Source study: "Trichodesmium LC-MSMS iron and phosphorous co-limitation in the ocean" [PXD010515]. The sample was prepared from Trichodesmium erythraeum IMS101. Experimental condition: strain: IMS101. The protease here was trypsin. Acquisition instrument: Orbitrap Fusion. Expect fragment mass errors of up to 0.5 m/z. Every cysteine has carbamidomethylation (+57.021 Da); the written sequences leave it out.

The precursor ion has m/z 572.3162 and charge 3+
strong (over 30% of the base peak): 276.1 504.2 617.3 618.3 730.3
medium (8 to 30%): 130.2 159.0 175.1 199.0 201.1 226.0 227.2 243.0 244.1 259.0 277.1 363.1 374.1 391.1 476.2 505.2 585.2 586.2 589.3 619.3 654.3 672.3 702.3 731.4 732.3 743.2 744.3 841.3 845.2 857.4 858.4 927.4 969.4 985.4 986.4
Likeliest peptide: KDDLLSANQIILDTR
Confidence: secure
Mods: none; Elemental formula: C73H127N21O26; Calculated mass: 1713.9261 Da; Matched intensity: 64%; Cleavages seen: 10 of 14; Source protein: Glucose-1-phosphate thymidyltransferase (Tery_1537, Q115K6); Organism: Trichodesmium erythraeum; Order not shown by the fragments: K1-L5
Fragment assignments:
y1	175.1
b2-18	226.0
y2	276.1
b7-18^2	363.1
y3-17	374.1
y3	391.1
y4	504.2
y4 13C	505.2
b5	585.2
b5 13C	586.2
y5	617.3
y5 13C	618.3
b6	672.3
y6	730.3
y6 13C	731.4
b7	743.2
b8	857.4
b9	985.4